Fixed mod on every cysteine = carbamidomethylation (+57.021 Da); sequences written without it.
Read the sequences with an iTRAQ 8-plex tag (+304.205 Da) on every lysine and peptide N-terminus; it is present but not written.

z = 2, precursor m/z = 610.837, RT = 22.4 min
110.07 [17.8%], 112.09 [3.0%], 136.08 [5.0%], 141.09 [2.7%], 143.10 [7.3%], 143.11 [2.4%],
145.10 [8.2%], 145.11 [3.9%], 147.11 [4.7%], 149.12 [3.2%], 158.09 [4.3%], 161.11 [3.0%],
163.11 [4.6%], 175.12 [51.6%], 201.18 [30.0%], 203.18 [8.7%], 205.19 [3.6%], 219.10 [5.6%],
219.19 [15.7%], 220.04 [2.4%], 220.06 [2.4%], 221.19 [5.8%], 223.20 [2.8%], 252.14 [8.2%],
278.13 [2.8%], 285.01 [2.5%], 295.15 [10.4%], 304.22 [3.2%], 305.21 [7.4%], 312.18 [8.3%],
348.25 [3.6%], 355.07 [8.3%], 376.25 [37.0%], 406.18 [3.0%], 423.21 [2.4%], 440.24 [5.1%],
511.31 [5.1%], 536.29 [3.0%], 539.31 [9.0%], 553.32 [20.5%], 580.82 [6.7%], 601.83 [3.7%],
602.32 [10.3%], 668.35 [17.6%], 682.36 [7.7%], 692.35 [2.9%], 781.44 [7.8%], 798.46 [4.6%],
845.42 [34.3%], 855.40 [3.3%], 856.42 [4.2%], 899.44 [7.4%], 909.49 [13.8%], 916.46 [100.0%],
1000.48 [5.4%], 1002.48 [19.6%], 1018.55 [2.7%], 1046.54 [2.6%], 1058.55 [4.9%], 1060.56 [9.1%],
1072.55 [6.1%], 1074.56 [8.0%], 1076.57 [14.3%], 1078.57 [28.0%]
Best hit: AYELQHR
How sure: 99%
Backbone bonds with an ion: 6 of 6
Precursor neutral mass: 1219.659 Da
Cleavage: one end was not made by the enzyme
Order not fixed by the main ion series: none
Labelled peaks: 175.12 y1 +R; 312.18 y2 +H; 440.24 y3 +Q; 553.32 y4 +L; 682.36 y5 +E; 845.42 y6 +Y; 423.21 y6 2+; 376.25 b1 +A; 539.31 b2 +Y; 668.35 b3 +E; 781.44 b4 +L; 909.49 b5 +Q; 1046.54 b6 +H; 158.09 y1-NH3; 295.15 y2-NH3; 536.29 y4-NH3; 348.25 a1; 511.31 a2; 1018.55 a6; 601.83 precursor-H2O 2+; 602.32 precursor-NH3 2+; 110.07 immonium H; 112.09 immonium R-NH3; 136.08 immonium Y; 305.21 cleaved tag

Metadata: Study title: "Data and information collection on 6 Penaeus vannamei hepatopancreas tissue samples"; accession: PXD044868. This sample is of Penaeus vannamei origin. Sample details: material: hepatopancreas; treatment: white spot syndrome virus infection; time: 12 h post infection. The enzyme used for digestion was trypsin. Mass spectrometer: Q Exactive HF.